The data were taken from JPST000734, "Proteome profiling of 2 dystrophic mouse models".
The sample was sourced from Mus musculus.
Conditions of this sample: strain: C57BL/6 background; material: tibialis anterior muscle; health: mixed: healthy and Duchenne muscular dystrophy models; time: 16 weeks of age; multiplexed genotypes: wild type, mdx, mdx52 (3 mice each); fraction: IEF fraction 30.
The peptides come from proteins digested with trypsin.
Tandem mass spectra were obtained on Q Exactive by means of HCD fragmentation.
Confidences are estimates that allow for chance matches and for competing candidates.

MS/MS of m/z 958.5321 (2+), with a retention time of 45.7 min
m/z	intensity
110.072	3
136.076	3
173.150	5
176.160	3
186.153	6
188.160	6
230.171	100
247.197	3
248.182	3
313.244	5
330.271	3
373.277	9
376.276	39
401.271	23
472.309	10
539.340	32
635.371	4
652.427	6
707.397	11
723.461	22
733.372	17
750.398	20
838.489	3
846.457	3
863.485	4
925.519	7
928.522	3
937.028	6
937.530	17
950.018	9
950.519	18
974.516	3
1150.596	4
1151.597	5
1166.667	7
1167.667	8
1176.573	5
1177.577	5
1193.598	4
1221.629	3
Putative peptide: (tmt)-KAYDLQSDNLYK(tmt) [toss-up, 55%]; or K(tmt)AYDLQSDNLYK(tmt) [long shot, 30%]
Protein match: Nebulin (Neb, A0A571BF58)
Protein positions: 3612-3623
Taxon: Mus musculus
Measured neutral mass: 1915.050 Da
Labelled peaks, taking the likeliest candidate: 376.276 is y1, 539.340 is y2, 652.427 is y3, 707.397 is b4, 1150.596 is b8, 863.485 is y5-18, 950.519 is y6-18, 330.271 is a1, 950.018 is parent-17^2+, 136.076 is immonium Y, 230.171 is whole tag, 1151.597 is b8 isotope